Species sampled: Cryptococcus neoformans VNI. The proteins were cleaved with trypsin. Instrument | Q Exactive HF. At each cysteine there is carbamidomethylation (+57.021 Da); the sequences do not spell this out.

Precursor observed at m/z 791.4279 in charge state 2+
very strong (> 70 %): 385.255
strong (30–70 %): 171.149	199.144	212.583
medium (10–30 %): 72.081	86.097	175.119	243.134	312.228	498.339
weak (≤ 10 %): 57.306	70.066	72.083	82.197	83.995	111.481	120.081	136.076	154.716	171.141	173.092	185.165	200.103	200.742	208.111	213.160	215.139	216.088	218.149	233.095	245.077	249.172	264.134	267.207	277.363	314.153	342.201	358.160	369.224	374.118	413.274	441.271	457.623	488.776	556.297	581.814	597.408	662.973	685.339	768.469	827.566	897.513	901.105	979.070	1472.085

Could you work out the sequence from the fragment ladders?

The precursor ion (m/z 791.4279, charge 2+) has a neutral mass of 1580.841 Da.

Reading from the C-terminal end, the y series starts at water plus a proton (19.018):
y1 175.119: +156.101 = R
y3 385.255: +210.136 = a gap that may be L/I + P (this step gives no order)
y4 498.339: +113.084 = L/I
y5 597.408: +99.069 = V
y7 768.469: +171.061 = a gap that may be G + N (this step gives no order)
y8 897.513: +129.044 = E
What remains between the final y ion and the whole peptide (MH+)? 684.34 = a gap (residues unknown)

Starting from a proton (1.007), the b series reads from the N-terminus:
b2 199.144: +198.137 = possibly V + V
b3 312.228: +113.084 = L/I
b4 441.271: +129.043 = E
b5 556.297: +115.026 = D
b6 685.339: +129.042 = E

These steps get as far as (198.137 Da)LEDEE(171.061 Da)VL(210.136 Da)R, leaving the gaps open. L = Leu or Ile.

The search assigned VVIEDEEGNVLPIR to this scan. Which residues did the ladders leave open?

VV weighs 198.137, for the gap of 198.137.
GN weighs 171.064, for the gap of 171.061.
PI weighs 210.137, for the gap of 210.136.
Peptide mass: 1580.841 Da (calculated).

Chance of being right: 0.99
Peak identities: immonium P at 70.066; immonium V at 72.081; immonium L/I at 86.097; a(2) at 171.149; y(1) at 175.119; internal VI-CO at 185.165; b(2) at 199.144; internal VI at 213.160; internal IE-CO at 215.139; internal IE at 243.134; internal ED at 245.077; b(3) at 312.228; internal VIE at 342.201; internal IED at 358.160; internal EDE at 374.118; y(3) at 385.255; a(4) at 413.274; b(4) at 441.271; y(4) at 498.339; b(5) at 556.297; y(5) at 597.408; b(6) at 685.339; y(7) at 768.469; y(8) at 897.513